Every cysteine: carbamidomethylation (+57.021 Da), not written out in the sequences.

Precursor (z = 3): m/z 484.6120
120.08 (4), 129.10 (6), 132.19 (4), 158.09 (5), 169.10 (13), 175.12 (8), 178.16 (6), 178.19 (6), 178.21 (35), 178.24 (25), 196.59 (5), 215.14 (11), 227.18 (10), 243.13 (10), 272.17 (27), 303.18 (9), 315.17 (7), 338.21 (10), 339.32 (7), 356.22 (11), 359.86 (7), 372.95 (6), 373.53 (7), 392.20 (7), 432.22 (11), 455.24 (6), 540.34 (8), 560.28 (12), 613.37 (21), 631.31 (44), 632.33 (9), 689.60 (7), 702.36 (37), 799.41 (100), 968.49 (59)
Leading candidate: ELLLLAPAAQEQR
Estimated confidence: 99%
PTMs: none
Error: -0.1 ppm
Cleavages seen: 9 of 12
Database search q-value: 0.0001
Organism: Trichoplusia ni
Neutral mass: 1450.814 Da
Stretches of unproven order: E1-L2, L4-A6
Annotation: 158.09 y1-NH3 | 169.10 internal AP | 175.12 y1 | 215.14 a2 | 227.18 internal LL | 243.13 b2 | 303.18 y2 | 338.21 b3-H2O | 356.22 b3 | 432.22 y3 | 560.28 y4 | 631.31 y5 | 702.36 y6 | 799.41 y7

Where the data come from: Species in the dataset: Spodoptera frugiperda and Trichoplusia ni. Conditions of this sample: strain: High Five; material: cells; extract: tryptic peptides, high pH reversed-phase prefractionated; method: MaxQuant Andromeda peak list, HCD FTMS. Digestion protease: trypsin. Charge deconvolution was applied to those fragments whose charge was readable.